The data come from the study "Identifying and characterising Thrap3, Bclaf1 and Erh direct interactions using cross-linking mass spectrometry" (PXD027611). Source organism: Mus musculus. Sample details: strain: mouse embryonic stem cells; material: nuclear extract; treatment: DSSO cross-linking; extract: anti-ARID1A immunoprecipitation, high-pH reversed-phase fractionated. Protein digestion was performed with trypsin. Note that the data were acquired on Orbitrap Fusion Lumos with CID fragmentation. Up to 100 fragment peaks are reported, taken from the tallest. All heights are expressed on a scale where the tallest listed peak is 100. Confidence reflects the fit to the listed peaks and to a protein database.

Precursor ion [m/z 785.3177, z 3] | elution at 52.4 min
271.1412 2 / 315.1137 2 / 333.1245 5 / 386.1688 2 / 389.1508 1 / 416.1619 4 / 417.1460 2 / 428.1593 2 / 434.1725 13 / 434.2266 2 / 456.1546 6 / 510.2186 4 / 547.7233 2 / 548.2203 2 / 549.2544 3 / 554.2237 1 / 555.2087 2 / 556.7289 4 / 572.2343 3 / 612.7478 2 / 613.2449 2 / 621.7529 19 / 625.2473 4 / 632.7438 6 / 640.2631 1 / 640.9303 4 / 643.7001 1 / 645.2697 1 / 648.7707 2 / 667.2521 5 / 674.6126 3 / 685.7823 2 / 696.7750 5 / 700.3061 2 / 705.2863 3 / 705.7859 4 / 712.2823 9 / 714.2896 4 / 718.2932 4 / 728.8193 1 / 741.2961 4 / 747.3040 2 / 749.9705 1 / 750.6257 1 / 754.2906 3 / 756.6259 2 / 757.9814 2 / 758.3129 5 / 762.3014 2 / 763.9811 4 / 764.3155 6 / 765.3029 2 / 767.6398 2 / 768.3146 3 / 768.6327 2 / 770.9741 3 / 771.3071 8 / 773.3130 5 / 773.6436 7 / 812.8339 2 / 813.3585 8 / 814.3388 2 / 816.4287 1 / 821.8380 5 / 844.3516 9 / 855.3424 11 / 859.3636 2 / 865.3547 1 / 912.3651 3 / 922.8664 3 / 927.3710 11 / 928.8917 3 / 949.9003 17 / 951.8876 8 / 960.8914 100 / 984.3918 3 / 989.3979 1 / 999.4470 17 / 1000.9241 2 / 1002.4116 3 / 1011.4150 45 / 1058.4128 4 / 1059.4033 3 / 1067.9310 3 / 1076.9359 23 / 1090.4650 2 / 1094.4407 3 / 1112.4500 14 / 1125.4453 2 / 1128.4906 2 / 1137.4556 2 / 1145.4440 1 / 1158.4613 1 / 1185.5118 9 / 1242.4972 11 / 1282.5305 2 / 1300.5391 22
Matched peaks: none
Candidate: no reliable match
Observed mass: 2352.931 Da